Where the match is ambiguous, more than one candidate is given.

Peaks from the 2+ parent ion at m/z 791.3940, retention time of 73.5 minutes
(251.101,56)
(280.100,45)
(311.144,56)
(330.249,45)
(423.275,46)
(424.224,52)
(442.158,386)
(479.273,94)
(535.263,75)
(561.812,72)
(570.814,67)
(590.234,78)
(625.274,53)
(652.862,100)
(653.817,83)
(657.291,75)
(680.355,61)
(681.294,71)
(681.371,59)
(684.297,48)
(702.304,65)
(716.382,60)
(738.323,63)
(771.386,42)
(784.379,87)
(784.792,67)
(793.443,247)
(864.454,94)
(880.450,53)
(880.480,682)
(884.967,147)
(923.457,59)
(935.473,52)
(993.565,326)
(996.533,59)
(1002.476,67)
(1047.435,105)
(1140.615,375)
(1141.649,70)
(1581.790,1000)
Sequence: DYYFISLEEFKK [90%]
Monoisotopic mass: 1580.7763 Da
Mass error: -1.8 ppm
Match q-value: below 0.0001
From protein: Guanylate kinase (gmk, A0A1M5RZX3)
Protein positions: 52-63
Organism: Flavobacterium johnsoniae
Precursor neutral mass: 1580.773 Da
Stretches of unproven order: D1-Y3, E8-K12
Fragment assignments:
(251.101,56) "a2"
(280.100,45) "n/a"
(311.144,56) "n/a"
(330.249,45) "n/a"
(423.275,46) "n/a"
(424.224,52) "n/a"
(442.158,386) "b3"
(479.273,94) "n/a"
(535.263,75) "n/a"
(561.812,72) "y9-H2O²⁺"
(570.814,67) "y9²⁺"
(590.234,78) "n/a"
(625.274,53) "n/a"
(652.862,100) "n/a"
(653.817,83) "n/a"
(657.291,75) "n/a"
(680.355,61) "y5"
(681.294,71) "n/a"
(681.371,59) "n/a"
(684.297,48) "b5-H2O"
(702.304,65) "b5"
(716.382,60) "n/a"
(738.323,63) "n/a"
(771.386,42) "n/a"
(784.379,87) "n/a"
(784.792,67) "n/a"
(793.443,247) "y6"
(864.454,94) "n/a"
(880.450,53) "n/a"
(880.480,682) "y7"
(884.967,147) "n/a"
(923.457,59) "n/a"
(935.473,52) "n/a"
(993.565,326) "y8"
(996.533,59) "n/a"
(1002.476,67) "n/a"
(1047.435,105) "n/a"
(1140.615,375) "y9"
(1141.649,70) "n/a"
(1581.790,1000) "n/a"

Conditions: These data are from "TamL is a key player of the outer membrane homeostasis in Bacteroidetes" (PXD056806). The sample under study is from Flavobacterium johnsoniae. Conditions of this sample: medium: CYE medium. Peptides were generated by digestion with trypsin. The mass spectrometer was timsTOF Pro.